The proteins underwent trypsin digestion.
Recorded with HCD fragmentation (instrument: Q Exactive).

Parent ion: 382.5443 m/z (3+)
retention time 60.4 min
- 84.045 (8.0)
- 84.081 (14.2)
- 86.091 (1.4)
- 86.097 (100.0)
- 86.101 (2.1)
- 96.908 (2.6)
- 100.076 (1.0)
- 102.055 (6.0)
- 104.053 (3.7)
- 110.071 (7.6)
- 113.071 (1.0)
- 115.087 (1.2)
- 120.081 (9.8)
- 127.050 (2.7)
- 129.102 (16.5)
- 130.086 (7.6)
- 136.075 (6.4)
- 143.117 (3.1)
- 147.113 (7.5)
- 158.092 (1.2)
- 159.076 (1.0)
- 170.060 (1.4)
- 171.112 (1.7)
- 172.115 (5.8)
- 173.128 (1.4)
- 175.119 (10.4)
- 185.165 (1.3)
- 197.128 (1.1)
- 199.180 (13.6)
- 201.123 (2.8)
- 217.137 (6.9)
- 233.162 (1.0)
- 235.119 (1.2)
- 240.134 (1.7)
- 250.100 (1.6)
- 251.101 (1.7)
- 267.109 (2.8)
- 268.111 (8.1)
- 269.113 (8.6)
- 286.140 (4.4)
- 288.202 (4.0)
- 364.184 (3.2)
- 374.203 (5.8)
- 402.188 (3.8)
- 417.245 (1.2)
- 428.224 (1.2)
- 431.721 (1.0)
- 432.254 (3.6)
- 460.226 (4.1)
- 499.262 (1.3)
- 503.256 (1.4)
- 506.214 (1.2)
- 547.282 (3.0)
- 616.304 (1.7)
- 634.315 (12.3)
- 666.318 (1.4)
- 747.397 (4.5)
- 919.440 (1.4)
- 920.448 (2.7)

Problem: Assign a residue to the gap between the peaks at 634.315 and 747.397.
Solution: The distance between the peaks is 113.082, which fits the residue mass of leucine or isoleucine (L/I), 113.084.

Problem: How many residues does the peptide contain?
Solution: Its length is 10 residues.

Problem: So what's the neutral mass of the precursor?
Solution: A neutral mass of 1144.611 Da follows from (m/z − 1.00728) × 3.

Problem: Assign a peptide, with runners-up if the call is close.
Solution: IIGDLSDREK
Match confidence: high, 99%

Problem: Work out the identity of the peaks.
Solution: {"147.11": "y1", "432.25": "y3", "547.28": "y4", "634.32": "y5", "747.40": "y6", "374.20": "y6++", "431.72": "y7++", "919.44": "y8", "460.23": "y8++", "129.10": "y1-H2O", "130.09": "y1-NH3", "616.30": "y5-H2O", "199.18": "a2", "143.12": "int(IG-CO)", "171.11": "int(IG)", "173.13": "int(LS-CO)", "201.12": "int(LS)", "286.14": "int(IGD)", "84.05": "imm(E-H2O)", "84.08": "imm(K-NH3)", "86.10": "imm(L/I)", "102.06": "imm(E)"}

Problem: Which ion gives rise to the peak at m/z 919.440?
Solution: m/z 919.440 = y8; the last 8 residues (GDLSDREK), charge 1+.